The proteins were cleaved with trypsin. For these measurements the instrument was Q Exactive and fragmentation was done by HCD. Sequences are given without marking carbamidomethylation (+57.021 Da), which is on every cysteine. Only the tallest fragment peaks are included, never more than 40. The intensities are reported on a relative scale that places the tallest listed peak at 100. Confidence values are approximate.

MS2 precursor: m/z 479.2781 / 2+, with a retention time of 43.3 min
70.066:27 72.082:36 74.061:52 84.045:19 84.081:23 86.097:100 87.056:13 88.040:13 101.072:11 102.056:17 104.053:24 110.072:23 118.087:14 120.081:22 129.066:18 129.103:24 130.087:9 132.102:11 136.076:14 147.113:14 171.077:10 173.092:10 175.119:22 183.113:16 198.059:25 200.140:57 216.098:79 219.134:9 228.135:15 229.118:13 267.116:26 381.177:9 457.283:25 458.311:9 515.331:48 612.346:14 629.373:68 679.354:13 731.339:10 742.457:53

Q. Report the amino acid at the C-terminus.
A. Arginine [R].

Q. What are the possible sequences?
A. TNLNGGLLR, 99%

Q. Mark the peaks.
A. a1 at 74.06, immonium L/I at 86.10, immonium N at 87.06, y1 at 175.12, int(NL-CO) at 200.14, b2 at 216.10, int(NL) at 228.14, y4 at 458.31, y5 at 515.33, y6-NH3 at 612.35, y6 at 629.37, y7 at 742.46

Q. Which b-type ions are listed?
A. b2.

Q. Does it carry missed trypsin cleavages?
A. Zero.

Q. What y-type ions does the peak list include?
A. y1, y4, y5, y6 and y7.